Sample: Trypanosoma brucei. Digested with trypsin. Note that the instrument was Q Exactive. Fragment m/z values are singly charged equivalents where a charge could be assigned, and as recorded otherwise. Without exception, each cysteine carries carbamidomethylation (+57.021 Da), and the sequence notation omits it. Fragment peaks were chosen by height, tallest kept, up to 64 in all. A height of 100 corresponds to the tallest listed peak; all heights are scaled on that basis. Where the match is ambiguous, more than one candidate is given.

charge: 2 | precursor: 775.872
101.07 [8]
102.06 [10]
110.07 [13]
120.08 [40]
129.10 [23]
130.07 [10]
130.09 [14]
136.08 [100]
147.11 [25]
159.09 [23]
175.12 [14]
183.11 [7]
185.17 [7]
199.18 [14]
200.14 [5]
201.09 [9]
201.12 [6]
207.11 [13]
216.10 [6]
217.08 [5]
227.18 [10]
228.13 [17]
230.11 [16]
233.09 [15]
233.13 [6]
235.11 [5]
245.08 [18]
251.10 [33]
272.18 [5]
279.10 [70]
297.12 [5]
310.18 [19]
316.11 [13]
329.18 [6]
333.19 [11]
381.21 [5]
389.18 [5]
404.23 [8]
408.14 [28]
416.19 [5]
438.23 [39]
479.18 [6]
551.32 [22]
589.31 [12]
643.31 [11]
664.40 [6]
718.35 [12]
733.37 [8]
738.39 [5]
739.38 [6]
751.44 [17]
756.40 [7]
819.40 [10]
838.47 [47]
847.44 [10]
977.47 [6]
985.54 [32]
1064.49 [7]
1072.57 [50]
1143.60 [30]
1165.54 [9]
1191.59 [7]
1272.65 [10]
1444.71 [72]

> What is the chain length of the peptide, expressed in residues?
14 amino acid residues.

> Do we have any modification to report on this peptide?
No.

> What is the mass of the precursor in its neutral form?
1549.729 Da, calculated as (m/z − 1.00728) × 2.

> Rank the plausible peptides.
YDEASFSSLLGAYK
Confidence in the match: 99%

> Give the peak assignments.
102.06 immonium E; 120.08 immonium F; 129.10 y1-H2O; 130.09 y1-NH3; 136.08 immonium Y; 147.11 y1; 183.11 int. SL-H2O; 199.18 int. LL-CO; 201.09 int. EA; 201.12 int. SL; 207.11 int. SF-CO; 217.08 int. DE-CO; 227.18 int. LL; 235.11 int. SF; 245.08 int. DE; 251.10 a2; 279.10 b2; 310.18 y2; 316.11 int. DEA; 381.21 y3; 408.14 b3; 438.23 y4; 479.18 b4; 551.32 y5; 664.40 y6; 751.44 y7; 838.47 y8; 985.54 y9; 1072.57 y10; 1143.60 y11; 1272.65 y12